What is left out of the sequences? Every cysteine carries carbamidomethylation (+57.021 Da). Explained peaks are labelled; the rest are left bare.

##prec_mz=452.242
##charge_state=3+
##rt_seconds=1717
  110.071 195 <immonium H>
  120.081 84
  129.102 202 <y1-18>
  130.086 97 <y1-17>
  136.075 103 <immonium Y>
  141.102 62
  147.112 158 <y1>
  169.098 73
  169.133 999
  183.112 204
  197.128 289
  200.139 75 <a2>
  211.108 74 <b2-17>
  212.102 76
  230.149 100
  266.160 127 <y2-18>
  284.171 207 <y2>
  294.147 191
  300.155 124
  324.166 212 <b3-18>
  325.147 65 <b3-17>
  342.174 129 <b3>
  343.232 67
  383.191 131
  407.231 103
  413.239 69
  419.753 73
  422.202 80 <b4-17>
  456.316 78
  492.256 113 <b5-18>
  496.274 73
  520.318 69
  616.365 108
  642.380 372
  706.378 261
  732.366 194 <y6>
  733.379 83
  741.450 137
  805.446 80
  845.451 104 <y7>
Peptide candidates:
1. QVNPAIGDYIHK: probable
Molecular formula: C61H95N17O18 | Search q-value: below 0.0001

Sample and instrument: Digest: trypsin. Spectra were recorded on Q Exactive using HCD fragmentation.